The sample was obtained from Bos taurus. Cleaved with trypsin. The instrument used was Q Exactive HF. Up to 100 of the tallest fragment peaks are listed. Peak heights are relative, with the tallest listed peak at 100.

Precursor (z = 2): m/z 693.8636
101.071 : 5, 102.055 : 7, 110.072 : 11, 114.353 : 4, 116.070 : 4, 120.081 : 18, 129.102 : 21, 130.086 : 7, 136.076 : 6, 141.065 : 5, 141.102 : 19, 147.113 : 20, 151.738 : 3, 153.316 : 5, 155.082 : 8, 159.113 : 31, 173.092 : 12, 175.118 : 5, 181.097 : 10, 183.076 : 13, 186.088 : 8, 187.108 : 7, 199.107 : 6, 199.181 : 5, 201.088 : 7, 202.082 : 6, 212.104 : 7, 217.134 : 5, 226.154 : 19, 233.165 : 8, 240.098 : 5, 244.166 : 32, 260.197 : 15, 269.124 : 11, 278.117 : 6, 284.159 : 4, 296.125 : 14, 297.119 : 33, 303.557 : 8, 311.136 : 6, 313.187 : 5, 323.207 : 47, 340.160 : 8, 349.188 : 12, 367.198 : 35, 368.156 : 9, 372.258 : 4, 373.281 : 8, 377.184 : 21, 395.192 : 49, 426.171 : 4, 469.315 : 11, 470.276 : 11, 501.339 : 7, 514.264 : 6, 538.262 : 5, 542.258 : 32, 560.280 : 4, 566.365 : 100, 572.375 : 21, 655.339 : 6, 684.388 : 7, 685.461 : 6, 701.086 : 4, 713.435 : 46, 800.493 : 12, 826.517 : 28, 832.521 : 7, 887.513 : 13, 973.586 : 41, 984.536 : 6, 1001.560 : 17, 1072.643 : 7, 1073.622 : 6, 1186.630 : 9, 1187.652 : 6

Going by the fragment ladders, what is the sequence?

Charge 2+ and m/z 693.8636 put the neutral mass of the precursor at 1385.713 Da.

y ions read from the C-terminal end; the starting point is water plus a proton (19.018):
y1 147.113: +128.095 = K
y2 260.197: +113.084 = L/I
y3 373.281: +113.084 = L/I
y4 501.339: +128.058 = Q
y5 572.375: +71.036 = A
y6 685.461: +113.086 = L/I
y7 800.493: +115.032 = D
y8 887.513: +87.020 = S
y9 1001.560: +114.047 = N
y ion 1186.630: +185.070 = a mass that would fit A + N, or G + Q
Whole peptide (MH+) minus the last y ion: 200.09 = a mass that would fit A + E

These singly charged ions give only part of the sequence: <gap 200.09><gap 185.070>NSDLAQLLK. Each L may be isoleucine.

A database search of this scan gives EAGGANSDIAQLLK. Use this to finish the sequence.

The gap of 200.09 is EA, calculated 200.080.
The gap of 185.070 is GGA, calculated 185.080.
The peptide's calculated mass is 1385.715 Da.

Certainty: confident, 99%
Annotated peaks:
147.113	y1
260.197	y2
373.281	y3
501.339	y4
572.375	y5
685.461	y6
800.493	y7
887.513	y8
1001.560	y9
1186.630	y12
201.088	b2
129.102	y1-H2O
130.086	y1-NH3
984.536	y9-NH3
183.076	b2-H2O
240.098	b3-H2O
297.119	b4-H2O
368.156	b5-H2O
102.055	a1
173.092	a2
186.088	int AGG
313.187	int IAQ
101.071	immonium Q
Likely also present: EPSVFIFPPKPK (2+, m/z 693.39): y2 244.166, y3 372.258, y4 469.315, y5 566.365, y6 713.435, y7 826.517, y8 973.586